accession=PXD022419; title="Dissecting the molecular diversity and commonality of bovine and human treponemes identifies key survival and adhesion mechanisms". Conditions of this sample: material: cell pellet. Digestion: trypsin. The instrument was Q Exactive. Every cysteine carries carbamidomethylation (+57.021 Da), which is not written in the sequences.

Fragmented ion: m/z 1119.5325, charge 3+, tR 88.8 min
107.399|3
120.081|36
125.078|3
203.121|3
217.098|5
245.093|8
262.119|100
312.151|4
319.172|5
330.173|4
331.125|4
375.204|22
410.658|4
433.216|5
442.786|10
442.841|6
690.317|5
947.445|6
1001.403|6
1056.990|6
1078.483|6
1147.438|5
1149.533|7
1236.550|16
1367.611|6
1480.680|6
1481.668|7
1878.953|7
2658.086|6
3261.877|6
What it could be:
#1 FNIISELSNEVNNTSDVLMSAMKEQENGSR (confidence 0.90)
PTMs: none | Molecular formula: C138H226N40O53S2 | Calculated monoisotopic mass: 3355.5660 Da | Matched intensity: 73% | Backbone bonds with an ion: 11 of 29 | Residues whose order the peaks leave open: F1-N2, I4-V17, K23-E24, Q25-E26, G28-R30
Explained peaks: 120.081 (Imm-F), 245.093 (b2-NH3), 262.119 (b2), 319.172 (y3), 331.125 (int(SNE)), 375.204 (b3), 433.216 (y4), 690.317 (y6), 947.445 (y8), 1078.483 (y9), 1149.533 (y10), 1236.550 (y11), 1367.611 (y12), 1480.680 (y13)